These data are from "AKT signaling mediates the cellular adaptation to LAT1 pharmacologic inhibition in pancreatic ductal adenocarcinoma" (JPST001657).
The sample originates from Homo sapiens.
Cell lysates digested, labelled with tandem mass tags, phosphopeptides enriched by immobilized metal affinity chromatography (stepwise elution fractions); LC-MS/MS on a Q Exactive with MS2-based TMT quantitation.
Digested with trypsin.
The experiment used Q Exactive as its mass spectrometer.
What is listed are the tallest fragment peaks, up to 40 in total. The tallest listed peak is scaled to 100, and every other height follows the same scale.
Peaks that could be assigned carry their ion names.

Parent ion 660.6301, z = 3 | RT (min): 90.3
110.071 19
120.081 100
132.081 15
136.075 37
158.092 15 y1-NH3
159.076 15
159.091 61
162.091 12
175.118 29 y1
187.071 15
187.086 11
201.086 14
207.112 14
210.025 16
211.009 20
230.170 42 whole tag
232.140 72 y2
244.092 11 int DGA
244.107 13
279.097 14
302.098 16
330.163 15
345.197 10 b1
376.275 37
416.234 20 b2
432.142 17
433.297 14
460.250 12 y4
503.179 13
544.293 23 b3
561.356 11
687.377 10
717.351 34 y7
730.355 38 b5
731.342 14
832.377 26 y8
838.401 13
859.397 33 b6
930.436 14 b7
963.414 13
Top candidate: [+229.1629]-DAQDAEAAM[+15.9949]DGAELDGR
Estimated probability: 0.99
Precursor error: -2.8 ppm; Matched intensity: 41%; Organism: Homo sapiens; Observed mass: 1978.868 Da; Residues whose order the peaks leave open: D4-A5, A8-M9, G11-E13, L14-D15